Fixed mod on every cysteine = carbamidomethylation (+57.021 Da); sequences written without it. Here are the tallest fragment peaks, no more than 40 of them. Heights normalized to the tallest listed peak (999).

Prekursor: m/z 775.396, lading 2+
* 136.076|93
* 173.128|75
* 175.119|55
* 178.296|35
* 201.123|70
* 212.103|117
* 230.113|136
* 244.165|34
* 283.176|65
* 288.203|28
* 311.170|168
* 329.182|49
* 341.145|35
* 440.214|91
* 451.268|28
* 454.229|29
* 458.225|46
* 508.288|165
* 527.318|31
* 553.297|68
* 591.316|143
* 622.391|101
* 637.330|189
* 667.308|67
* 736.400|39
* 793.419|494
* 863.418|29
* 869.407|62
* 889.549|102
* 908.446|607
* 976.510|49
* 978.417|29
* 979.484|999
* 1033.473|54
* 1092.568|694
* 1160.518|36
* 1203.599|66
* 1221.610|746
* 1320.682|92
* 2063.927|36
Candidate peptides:
1. GATVELADGVEGYLR [very strong, 99%]
PTMs: none | Share of listed intensity explained: 85% | Bonds covered: 12 of 14 | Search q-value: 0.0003 | Precursor neutral mass: 1548.777 Da | Order not shown by the fragments: G1-T3
Identified fragments: y1 175.12; y2 288.20; y3 451.27; y4 508.29; y5 637.33; y6 736.40; y7 793.42; y8 908.45; y9 979.48; y10 1092.57; y11 1221.61; y12 1320.68; b3 230.11; b4 329.18; b5 458.23; y11-18 1203.60; b3-18 212.10; b4-18 311.17; b5-18 440.21; b6-18 553.30; internal-TV-28 173.13; internal-TV 201.12; imm Y 136.08

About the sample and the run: The protease here was trypsin. The peptides were measured on Orbitrap Fusion Lumos. Processing: isotope clusters collapsed and converted to charge 1; other peaks left as measured.